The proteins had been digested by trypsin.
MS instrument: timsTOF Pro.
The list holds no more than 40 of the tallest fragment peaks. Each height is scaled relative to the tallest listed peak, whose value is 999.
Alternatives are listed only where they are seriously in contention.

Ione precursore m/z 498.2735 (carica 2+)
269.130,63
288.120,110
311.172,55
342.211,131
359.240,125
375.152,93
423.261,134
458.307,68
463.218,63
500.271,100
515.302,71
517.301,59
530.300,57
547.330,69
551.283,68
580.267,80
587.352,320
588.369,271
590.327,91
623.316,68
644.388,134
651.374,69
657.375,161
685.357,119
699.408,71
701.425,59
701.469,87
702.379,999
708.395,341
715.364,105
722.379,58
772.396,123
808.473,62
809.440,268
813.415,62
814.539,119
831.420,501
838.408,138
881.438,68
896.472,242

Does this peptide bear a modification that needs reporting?
No, none.

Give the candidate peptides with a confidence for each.
1) VSTGEVLYK (0.99)

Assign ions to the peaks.
423.261 (y_3+) | 651.374 (y_5+) | 708.395 (y_6+) | 809.440 (y_7+) | 896.472 (y_8+) | 831.420 (b_8-H2O+) | 288.120 (int. TGE) | 375.152 (int. STGE)

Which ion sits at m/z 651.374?
Peak at m/z 651.374, assigned y_5+: the last 5 residues (EVLYK), charge 1+.

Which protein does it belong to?
Oxysterol-binding protein homolog C23B6.01c (SPCC23B6.01c, Q9UUA1), residues 250 to 258.